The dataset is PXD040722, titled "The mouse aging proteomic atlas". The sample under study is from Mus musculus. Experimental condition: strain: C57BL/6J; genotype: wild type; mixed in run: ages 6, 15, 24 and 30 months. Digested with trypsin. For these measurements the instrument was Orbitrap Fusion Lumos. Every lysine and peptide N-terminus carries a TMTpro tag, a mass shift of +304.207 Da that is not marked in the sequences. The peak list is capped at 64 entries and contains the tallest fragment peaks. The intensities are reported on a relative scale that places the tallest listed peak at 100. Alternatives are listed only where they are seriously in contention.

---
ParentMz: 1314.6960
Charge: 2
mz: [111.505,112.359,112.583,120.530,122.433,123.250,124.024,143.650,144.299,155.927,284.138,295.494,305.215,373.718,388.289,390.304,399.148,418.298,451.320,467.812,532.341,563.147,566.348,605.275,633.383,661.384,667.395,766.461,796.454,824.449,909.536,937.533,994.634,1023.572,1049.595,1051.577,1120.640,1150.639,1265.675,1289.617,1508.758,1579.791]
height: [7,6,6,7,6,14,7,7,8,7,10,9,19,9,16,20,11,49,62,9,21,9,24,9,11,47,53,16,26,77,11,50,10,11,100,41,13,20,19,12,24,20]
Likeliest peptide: INEYINVDNEAPWVTDK
ID confidence: firm
Modifications: only the fixed ones
Chemical formula: C106[13C]14H184N24[15N]4O37
Monoisotopic mass: 2627.3728 Da
Precursor error: +1.8 ppm
Matched intensity: 79%
Backbone bonds with an ion: 14 of 16
Precursor neutral mass: 2627.377 Da
Labelled peaks: 451.32 [y1], 566.35 [y2], 667.40 [y3], 766.46 [y4], 1049.60 [y6], 1120.64 [y7], 418.30 [b1], 532.34 [b2], 661.38 [b3], 824.45 [b4], 937.53 [b5], 1051.58 [b6], 1150.64 [b7], 1265.68 [b8], 1508.76 [b10], 1579.79 [b11], 390.30 [a1], 796.45 [a4], 909.54 [a5], 284.14 [int. PW], 305.22 [cleaved tag]